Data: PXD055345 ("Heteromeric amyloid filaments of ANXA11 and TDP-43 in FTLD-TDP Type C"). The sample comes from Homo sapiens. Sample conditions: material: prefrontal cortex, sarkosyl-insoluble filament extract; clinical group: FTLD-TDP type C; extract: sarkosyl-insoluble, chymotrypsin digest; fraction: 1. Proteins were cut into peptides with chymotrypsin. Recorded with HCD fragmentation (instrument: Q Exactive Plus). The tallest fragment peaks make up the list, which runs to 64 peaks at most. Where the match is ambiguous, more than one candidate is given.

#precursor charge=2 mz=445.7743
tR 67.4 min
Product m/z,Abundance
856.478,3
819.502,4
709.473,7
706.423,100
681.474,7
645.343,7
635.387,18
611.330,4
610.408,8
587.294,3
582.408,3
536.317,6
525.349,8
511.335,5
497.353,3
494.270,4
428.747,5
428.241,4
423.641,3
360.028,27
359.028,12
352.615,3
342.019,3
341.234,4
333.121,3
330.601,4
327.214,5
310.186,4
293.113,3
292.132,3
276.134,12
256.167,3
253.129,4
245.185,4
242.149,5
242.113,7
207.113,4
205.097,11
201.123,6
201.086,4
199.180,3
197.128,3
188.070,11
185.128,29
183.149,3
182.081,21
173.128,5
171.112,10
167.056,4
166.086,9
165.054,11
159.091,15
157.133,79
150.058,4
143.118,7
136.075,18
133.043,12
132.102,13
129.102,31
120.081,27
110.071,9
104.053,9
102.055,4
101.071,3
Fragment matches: 182.081 -> y(1)+ +Y; 536.317 -> y(4)+ +RVV; 635.387 -> y(5)+ +V; 706.423 -> y(6)+ +A; 819.502 -> y(7)+ +L; 185.128 -> b(2)+ +AL; 256.167 -> b(3)+ +A; 511.335 -> b(5)+ +VR; 610.408 -> b(6)+ +V; 709.473 -> b(7)+ +V; 157.133 -> a(2)+; 582.408 -> a(6)+; 681.474 -> a(7)+; 143.118 -> int. AV-CO; 171.112 -> int. AV; 327.214 -> int. AVR; 136.075 -> imm Y
Assignment: ALAVRVVY (very high)
Molecular formula: C42H71N11O10
Error: -5.0 ppm
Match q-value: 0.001
Organism: Homo sapiens
Order taken from the database: none